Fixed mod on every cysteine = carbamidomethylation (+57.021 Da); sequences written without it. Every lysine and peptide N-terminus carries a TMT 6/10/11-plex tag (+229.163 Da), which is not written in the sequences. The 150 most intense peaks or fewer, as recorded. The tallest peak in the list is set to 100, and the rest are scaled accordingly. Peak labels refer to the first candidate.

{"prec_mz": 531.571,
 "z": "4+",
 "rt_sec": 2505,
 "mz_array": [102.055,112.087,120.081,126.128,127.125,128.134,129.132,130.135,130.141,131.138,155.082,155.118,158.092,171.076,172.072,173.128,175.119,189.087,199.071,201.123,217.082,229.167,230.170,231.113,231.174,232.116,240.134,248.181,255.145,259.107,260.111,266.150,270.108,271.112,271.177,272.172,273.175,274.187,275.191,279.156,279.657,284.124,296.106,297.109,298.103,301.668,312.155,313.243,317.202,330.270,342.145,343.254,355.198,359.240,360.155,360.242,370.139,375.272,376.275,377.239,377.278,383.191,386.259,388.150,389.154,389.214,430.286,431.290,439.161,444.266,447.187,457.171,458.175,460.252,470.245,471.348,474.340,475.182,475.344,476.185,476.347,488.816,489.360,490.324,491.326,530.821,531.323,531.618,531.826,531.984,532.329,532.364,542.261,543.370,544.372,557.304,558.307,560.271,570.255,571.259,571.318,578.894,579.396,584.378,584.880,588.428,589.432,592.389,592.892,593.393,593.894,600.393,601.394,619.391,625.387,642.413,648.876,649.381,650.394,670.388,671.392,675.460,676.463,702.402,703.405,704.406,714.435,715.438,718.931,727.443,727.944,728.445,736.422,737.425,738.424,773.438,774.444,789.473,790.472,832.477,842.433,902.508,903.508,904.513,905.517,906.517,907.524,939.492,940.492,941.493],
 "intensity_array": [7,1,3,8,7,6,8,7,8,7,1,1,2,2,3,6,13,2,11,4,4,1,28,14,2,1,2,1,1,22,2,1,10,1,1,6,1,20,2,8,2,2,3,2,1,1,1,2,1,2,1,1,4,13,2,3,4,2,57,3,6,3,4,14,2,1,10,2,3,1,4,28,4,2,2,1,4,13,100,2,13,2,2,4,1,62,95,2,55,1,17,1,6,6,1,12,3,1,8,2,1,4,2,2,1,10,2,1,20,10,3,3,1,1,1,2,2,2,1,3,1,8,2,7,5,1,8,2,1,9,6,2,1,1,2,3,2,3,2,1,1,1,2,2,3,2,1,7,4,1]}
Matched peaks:
| m/z | ion |
|---|---|
| 175.119 | y1 |
| 274.187 | y2 |
| 389.214 | y3 |
| 460.252 | y4 |
| 557.304 | y5 |
| 279.156 | y5++ |
| 670.388 | y6 |
| 842.433 | y8 |
| 939.492 | y9 |
| 470.245 | y9++ |
| 648.876 | y10++ |
| 317.202 | b1 |
| 430.286 | b2 |
| 543.370 | b3 |
| 600.393 | b4 |
| 714.435 | b5 |
| 592.892 | b7++ |
| 727.443 | b10++ |
| 158.092 | y1-NH3 |
| 584.378 | b7-NH3++ |
| 718.931 | b10-NH3++ |
| 270.108 | int(PGD) |
| 284.124 | int(PAD) |
| 383.191 | int(PGDI) |
| 642.413 | int(GNLK) |
| 112.087 | immonium R-NH3 |
| 230.170 | tag ion |
| 126.128 | tag reporter |
| 127.125 | tag reporter |
| 128.134 | tag reporter |
| 129.132 | tag reporter |
| 130.135 | tag reporter |
| 130.141 | tag reporter |
| 131.138 | tag reporter |
| 231.174 | tag ion isotope |
| 271.112 | int(PGD) isotope |
| 275.191 | y2 isotope |
| 279.657 | y5++ isotope |
| 431.290 | b2 isotope |
| 544.372 | b3 isotope |
| 558.307 | y5 isotope |
| 584.880 | b7-NH3++ isotope |
| 593.393 | b7++ isotope |
| 593.894 | b7++ 2nd isotope |
| 601.394 | b4 isotope |
| 649.381 | y10++ isotope |
| 671.392 | y6 isotope |
| 715.438 | b5 isotope |
| 727.944 | b10++ isotope |
| 728.445 | b10++ 2nd isotope |
| 940.492 | y9 isotope |
| 941.493 | y9 2nd isotope |
Suggested sequence: SLIGNLKPGDIPADVR
Conf.: near certain, 99%
Elemental formula: C89[13C]8H165N23[15N]2O27 | Theoretical neutral mass: 2122.2516 Da | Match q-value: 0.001 | Protein match: sulfate adenylyltransferase (sat, A0A6P1ZKR7) | Location: 235-250 | Termini: one end was not made by the enzyme | Residues whose order the peaks leave open: G9-D10

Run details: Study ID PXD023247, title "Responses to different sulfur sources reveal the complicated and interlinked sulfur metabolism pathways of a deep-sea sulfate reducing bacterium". The biological source of the sample is Oceanidesulfovibrio marinus. Conditions of this sample: run type: fraction series; strain: CS1; material: cells. Proteins were subjected to digestion with trypsin. Instrument: Q Exactive Plus (fragmentation by HCD).